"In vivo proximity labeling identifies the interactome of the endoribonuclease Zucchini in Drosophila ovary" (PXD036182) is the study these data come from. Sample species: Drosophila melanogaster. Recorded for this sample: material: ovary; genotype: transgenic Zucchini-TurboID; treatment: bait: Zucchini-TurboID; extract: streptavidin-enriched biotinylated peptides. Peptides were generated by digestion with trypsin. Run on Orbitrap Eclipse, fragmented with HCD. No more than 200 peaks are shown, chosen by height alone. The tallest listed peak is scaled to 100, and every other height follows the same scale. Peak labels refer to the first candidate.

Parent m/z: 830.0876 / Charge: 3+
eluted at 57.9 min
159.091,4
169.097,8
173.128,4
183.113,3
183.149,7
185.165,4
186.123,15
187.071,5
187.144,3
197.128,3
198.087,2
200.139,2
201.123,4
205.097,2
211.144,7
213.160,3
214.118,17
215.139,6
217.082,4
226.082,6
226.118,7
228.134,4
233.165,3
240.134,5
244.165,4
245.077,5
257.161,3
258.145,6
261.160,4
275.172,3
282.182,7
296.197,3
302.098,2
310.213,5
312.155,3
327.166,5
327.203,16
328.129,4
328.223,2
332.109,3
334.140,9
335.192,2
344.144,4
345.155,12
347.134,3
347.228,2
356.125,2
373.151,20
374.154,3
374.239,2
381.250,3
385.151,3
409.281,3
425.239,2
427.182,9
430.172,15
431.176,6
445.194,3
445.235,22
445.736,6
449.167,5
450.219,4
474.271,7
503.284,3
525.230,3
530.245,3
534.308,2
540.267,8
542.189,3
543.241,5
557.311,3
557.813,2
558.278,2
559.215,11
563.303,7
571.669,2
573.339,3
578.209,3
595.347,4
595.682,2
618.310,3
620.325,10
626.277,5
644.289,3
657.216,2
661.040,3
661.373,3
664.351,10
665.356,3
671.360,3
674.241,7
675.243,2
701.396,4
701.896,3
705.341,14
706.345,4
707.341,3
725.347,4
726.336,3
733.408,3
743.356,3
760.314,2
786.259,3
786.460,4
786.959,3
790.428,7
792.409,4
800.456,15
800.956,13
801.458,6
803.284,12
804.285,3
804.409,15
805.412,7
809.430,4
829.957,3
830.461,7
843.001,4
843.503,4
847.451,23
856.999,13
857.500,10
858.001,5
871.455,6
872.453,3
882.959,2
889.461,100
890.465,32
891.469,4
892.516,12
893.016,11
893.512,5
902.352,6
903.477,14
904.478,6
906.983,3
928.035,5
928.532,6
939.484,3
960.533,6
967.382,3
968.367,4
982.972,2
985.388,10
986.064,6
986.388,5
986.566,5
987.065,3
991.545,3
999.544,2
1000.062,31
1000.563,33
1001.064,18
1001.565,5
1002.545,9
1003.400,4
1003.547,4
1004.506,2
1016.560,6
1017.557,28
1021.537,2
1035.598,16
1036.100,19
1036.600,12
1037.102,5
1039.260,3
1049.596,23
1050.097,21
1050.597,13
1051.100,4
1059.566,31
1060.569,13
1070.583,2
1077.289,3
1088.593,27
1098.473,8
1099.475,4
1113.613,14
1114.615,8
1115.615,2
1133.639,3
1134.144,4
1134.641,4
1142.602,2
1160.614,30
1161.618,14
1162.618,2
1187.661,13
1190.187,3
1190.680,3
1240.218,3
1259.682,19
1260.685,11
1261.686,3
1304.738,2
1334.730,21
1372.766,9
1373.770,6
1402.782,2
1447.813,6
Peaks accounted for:
- 347.23: y_3
- 563.30: y_5
- 664.35: y_6
- 792.41: y_7
- 889.46: y_8
- 445.24: y_8 2+
- 1002.55: y_9
- 1059.57: y_10
- 1160.61: y_11
- 1259.68: y_12
- 1372.77: y_13
- 226.08: b_2
- 373.15: b_3
- 430.17: b_4
- 559.22: b_5
- 674.24: b_6
- 803.28: b_7
- 902.35: b_8
- 1003.40: b_9
- 871.46: y_8-H2O
- 1142.60: y_11-H2O
- 1021.54: y_19-NH3 2+
- 356.13: b_3-NH3
- 542.19: b_5-NH3
- 657.22: b_6-NH3
- 786.26: b_7-NH3
- 985.39: b_9-H2O
- 1098.47: b_10-H2O
- 198.09: a_2
- 345.16: a_3
- 240.13: VTG-H2O internal
- 258.15: VTG internal
- 302.10: GED internal
- 310.21: TII-H2O internal
- 327.17: PQT internal
- 328.22: TII internal
- 334.14: FGE internal
- 344.14: DEV internal
- 445.19: DEVT internal
- 449.17: FGED internal
- 543.24: PQTSE internal
- 644.29: PQTSET internal
- 374.15: b_3 isotope
- 431.18: b_4 isotope
- 445.74: y_8 2+ isotope
- 665.36: y_6 isotope
- 675.24: b_6 isotope
- 804.29: b_7 isotope
- 872.45: y_8-H2O isotope
- 890.47: y_8 isotope
- 891.47: y_8 2nd isotope
- 986.39: b_9-H2O isotope
- 1003.55: y_9 isotope
- 1060.57: y_10 isotope
- 1099.48: b_10-H2O isotope
- 1161.62: y_11 isotope
- 1162.62: y_11 2nd isotope
- 1260.69: y_12 isotope
- 1261.69: y_12 2nd isotope
- 1373.77: y_13 isotope
Peptide call: [Gln->pyro-Glu]-QNFGEDEVTIIVTGLPQTSETVK - very high
Mods: cyclisation to pyroglutamate on the N-terminus; Chemical formula: C109H174N26O40; Monoisotopic mass: 2487.2381 Da; Intensity explained: 38%; Backbone bonds with an ion: 18 of 22; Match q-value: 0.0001; Protein: Vitellogenin-1 (Yp1, P02843); Position in protein: 119-141; Protein's organism: Drosophila melanogaster; Precursor neutral mass: 2487.241 Da
Probably co-isolated: NVIFVAGLGGIGLDTSK (2+), giving b_2 214.12, b_3 327.20, y_3 335.19, y_4 450.22, b_4 474.27, b_5 573.34, y_6 620.33, b_7 701.40, y_7 733.41, y_8 790.43, y_9 847.45, y_10 960.53, y_11 1017.56, y_12 1088.59, y_13 1187.66, y_14 1334.73, y_15 1447.81